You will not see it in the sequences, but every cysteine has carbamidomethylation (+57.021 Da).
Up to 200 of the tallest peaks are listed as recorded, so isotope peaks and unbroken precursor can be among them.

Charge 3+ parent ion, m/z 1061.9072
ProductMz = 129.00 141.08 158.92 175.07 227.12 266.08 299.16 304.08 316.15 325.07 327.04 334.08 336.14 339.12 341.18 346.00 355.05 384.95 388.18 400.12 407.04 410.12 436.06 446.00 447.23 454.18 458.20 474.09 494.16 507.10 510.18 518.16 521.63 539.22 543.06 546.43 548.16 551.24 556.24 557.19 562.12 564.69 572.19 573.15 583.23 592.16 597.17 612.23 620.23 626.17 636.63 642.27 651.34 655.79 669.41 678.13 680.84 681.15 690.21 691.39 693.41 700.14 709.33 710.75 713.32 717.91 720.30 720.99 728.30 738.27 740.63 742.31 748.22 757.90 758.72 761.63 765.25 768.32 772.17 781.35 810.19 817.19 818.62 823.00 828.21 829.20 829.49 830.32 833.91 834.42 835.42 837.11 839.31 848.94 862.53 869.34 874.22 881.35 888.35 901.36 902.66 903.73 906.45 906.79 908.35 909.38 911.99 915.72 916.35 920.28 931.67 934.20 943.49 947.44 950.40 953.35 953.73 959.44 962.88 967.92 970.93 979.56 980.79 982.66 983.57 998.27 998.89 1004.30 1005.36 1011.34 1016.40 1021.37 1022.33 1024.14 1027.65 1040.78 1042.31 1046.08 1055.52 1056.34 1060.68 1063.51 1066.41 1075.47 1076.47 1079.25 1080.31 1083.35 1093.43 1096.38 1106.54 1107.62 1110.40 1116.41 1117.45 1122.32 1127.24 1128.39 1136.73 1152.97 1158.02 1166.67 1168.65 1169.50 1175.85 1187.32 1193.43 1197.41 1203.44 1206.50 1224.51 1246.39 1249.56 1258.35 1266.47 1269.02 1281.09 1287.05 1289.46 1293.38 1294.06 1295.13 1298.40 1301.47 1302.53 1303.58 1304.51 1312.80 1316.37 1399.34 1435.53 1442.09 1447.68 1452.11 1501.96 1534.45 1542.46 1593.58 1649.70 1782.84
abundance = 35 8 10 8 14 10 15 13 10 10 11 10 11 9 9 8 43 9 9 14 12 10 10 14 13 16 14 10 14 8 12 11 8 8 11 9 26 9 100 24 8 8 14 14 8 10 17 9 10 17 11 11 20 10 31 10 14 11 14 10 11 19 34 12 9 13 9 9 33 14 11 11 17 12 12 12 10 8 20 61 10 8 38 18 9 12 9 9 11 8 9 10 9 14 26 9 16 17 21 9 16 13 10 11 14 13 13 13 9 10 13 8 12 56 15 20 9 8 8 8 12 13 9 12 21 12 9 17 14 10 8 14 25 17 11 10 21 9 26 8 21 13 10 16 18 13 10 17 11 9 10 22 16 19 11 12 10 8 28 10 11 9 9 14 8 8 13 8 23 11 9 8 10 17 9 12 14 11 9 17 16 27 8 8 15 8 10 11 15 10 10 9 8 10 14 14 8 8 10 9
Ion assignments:
556.24	y5+
947.44	y8+
129.00	y1-H2O+
669.41	y6+
557.19	y5+ isotope
1203.44	y10+
1258.35	b22++
1075.47	y9+ or b10+
454.18	b4+
1302.53	y11+
325.07	b3+
1649.70	y14+
388.18	y3+
1303.58	y11+ isotope
Matches:
* VKPEKPPAVESKPFAEFVQQDYLPALQK - 0.90
Precursor error: -0.6 ppm
Backbone bonds with an ion: 9 of 27
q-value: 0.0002
Neutral mass: 3182.700 Da
Order taken from the database: V1-P3, K5-F14, A15-F17, D21-Y22, P24-A25, L26-K28

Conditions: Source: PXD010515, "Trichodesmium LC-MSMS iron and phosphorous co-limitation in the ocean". Material from Trichodesmium erythraeum IMS101 was analysed. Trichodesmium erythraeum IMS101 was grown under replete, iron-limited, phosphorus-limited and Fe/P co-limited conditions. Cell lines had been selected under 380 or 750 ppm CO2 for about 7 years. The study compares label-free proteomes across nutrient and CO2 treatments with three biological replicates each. The sample: strain: IMS101. Protease: trypsin. Measured on Orbitrap Fusion. Fragment tolerance: 0.5 m/z.